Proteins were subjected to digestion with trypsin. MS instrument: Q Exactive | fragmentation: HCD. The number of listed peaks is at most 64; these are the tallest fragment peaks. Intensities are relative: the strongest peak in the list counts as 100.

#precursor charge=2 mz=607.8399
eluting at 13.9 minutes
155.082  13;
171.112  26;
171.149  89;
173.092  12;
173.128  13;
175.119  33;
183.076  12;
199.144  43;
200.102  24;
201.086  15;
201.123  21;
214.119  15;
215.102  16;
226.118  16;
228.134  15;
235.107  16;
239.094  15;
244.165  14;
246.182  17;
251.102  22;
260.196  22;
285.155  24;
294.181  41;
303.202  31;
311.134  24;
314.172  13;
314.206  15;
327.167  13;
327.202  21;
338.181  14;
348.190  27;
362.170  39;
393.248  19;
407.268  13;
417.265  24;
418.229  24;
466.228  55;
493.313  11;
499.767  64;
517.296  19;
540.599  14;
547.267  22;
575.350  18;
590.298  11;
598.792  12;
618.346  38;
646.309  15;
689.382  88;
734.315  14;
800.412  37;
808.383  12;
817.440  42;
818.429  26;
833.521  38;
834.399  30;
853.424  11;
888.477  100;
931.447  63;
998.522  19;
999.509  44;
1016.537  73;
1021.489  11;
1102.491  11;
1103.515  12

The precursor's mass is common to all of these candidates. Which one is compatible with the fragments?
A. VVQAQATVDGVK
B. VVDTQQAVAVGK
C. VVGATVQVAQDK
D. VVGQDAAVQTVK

Selected: A, VVQAQATVDGVK.

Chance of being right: 99%
Annotated peaks:
y9	888.477
a2	171.149
y7	689.382
y10	1016.537
y10-H2O^2+	499.767
y10-NH3	999.509
b2	199.144
y8	817.440
y6	618.346
y8-NH3	800.412
y3	303.202
y4	418.229
int. QA	200.102
b3	327.202
int. TV	201.123
y10-H2O	998.522
y5	517.296
y2	246.182
int. VD	215.102
int. VQ	228.134
int. TV-CO	173.128
int. AT-H2O	155.082
int. AT	173.092